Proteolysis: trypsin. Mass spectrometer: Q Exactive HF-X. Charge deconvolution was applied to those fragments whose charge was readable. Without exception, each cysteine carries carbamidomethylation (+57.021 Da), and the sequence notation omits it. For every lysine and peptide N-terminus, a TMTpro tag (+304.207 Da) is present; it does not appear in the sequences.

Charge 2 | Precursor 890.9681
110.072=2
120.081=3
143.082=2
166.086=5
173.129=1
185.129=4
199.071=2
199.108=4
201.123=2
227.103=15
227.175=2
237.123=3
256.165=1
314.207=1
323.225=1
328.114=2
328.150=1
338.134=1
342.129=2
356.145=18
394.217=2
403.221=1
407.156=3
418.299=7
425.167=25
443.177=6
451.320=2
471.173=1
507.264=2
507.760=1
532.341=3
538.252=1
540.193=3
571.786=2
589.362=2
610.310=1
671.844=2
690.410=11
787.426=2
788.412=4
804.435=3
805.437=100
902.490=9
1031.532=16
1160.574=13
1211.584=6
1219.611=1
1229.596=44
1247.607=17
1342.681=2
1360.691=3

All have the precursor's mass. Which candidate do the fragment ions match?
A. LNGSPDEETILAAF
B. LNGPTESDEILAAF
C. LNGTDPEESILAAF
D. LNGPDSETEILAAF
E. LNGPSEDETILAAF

Answer: C (LNGTDPEESILAAF). Totals of matched b and y ions: 7 for A, 7 for B, 12 for C, 7 for D and 8 for E.

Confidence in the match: 0.99
Fragment annotation: 166.086 (y1); 237.123 (y2); 418.299 (b1); 532.341 (b2); 589.362 (b3); 690.410 (b4); 805.437 (b5); 902.490 (b6); 1031.532 (b7); 1160.574 (b8); 1247.607 (b9); 1360.691 (b10); 787.426 (b5-H2O); 788.412 (b5-NH3); 1229.596 (b9-H2O); 1342.681 (b10-H2O); 1219.611 (a9); 143.082 (internal-AA); 173.129 (internal-SI-CO); 185.129 (internal-LA); 199.108 (internal-PE-CO); 201.123 (internal-SI); 227.103 (internal-PE); 227.175 (internal-IL); 256.165 (internal-LAA); 314.207 (internal-SIL); 338.134 (internal-PEE-H2O); 342.129 (internal-DPE); 356.145 (internal-PEE); 443.177 (internal-TDPE); 471.173 (internal-DPEE); 120.081 (immonium F)